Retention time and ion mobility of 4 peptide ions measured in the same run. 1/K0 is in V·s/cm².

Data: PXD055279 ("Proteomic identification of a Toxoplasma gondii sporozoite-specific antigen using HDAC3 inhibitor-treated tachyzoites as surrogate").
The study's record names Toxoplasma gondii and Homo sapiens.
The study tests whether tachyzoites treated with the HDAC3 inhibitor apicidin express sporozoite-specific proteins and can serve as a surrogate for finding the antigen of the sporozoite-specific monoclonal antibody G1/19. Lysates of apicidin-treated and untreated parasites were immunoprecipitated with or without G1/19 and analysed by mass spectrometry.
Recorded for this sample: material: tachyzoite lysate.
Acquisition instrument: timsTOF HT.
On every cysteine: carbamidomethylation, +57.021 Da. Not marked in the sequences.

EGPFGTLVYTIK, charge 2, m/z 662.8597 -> 1/K0 1.007, RT 14.3 min
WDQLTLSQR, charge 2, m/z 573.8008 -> 1/K0 0.920, RT 8.7 min
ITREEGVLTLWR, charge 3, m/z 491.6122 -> 1/K0 0.774, RT 11.5 min
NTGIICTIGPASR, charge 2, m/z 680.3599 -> 1/K0 1.004, RT 8.6 min